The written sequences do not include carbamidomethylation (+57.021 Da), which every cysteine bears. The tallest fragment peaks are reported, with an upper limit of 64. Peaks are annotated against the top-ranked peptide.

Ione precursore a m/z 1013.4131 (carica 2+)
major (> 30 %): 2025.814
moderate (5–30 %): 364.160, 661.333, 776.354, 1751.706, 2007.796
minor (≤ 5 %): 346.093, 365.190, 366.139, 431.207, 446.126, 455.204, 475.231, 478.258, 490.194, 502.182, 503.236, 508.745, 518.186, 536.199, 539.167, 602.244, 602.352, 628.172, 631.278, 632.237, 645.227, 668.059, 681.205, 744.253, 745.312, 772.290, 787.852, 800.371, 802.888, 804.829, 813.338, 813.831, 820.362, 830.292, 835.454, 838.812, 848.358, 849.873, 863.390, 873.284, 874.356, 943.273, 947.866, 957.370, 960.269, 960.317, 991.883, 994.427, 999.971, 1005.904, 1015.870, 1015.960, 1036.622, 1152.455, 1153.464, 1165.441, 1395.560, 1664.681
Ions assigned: precursor (2025.81); y6 (661.33); y3 (364.16); y7 (776.35); b5 (631.28); b7 (874.36); b6 (745.31); y16-H2O++ (947.87); y8 (863.39); y12 (1395.56); y10 (1152.46); y11-H2O++ (632.24)
Match: ICLDENECESDPSICGK
How sure: good, 90%
Formula: C79H128N22O34S3
Mass error: -0.4 ppm
Matched intensity: 55%
Bonds covered: 7 of 16
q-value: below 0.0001
Protein match: Adhesion G protein-coupled receptor E5 isoform X4 (LOC109062737, A0A9Q9W2N3)
Location: 35-51
Order not shown by the fragments: I1-E5, C8-E9, P12-I14, C15-K17

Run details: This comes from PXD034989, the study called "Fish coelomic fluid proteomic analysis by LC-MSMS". Protease: trypsin. Instrument of acquisition: timsTOF Pro.